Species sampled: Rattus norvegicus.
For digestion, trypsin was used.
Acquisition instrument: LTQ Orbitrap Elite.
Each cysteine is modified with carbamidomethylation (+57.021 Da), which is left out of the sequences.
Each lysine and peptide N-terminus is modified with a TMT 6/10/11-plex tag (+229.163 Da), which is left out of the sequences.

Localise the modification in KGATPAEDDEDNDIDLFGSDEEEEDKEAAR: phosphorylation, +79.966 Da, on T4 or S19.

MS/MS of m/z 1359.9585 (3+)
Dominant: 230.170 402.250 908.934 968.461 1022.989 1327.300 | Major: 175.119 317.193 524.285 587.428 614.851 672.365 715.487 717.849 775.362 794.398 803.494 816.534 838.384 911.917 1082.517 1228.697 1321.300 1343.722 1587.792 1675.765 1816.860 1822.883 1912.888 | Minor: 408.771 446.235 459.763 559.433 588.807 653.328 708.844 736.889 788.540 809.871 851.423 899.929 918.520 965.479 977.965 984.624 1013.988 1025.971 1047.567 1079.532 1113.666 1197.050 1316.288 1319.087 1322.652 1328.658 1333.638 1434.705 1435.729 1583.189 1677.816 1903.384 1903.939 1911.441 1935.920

Compatible with b4 at 816.534, b13 2+ at 908.934 and b15 2+ at 1022.989: S19. Not compatible: T4. The location is S19: KGATPAEDDEDNDIDLFGS[+79.9663]DEEEEDKEAAR.

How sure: firm, 99%
Assigned peaks:
y1: 175.119
y3: 317.193
y4: 446.235
y5: 803.494
y5 2+: 402.250
y6: 918.520
y6 2+: 459.763
y7: 1047.567
y7 2+: 524.285
y8 2+: 588.807
y9 2+: 653.328
y10 2+: 717.849
y11 2+: 775.362
b1: 587.428
b3: 715.487
b4: 816.534
b4 2+: 408.771
b6: 984.624
b7: 1113.666
b8: 1228.697
b8 2+: 614.851
b9: 1343.722
b9 2+: 672.365
b10 2+: 736.889
b11: 1587.792
b11 2+: 794.398
b12 2+: 851.423
b13: 1816.860
b13 2+: 908.934
b14 2+: 965.479
b15 2+: 1022.989
b16 2+: 1079.532
y10-H2O 2+: 708.844
y12-H3PO4 2+: 809.871
y13-H3PO4: 1675.765
y13-H3PO4 2+: 838.384
y14-H3PO4 2+: 911.917
y15-H3PO4: 1935.920
y15-H3PO4 2+: 968.461
y16-H3PO4 2+: 1025.971
y17-H3PO4 2+: 1082.517
y19-H3PO4 2+: 1197.050
y21-H3PO4 2+: 1319.087
b13-H2O 2+: 899.929
b15-H2O 2+: 1013.988
b29-H3PO4 2+: 1903.384
a1: 559.433
a4: 788.540
parent-H3PO4 3+: 1327.300
cleaved tag: 230.170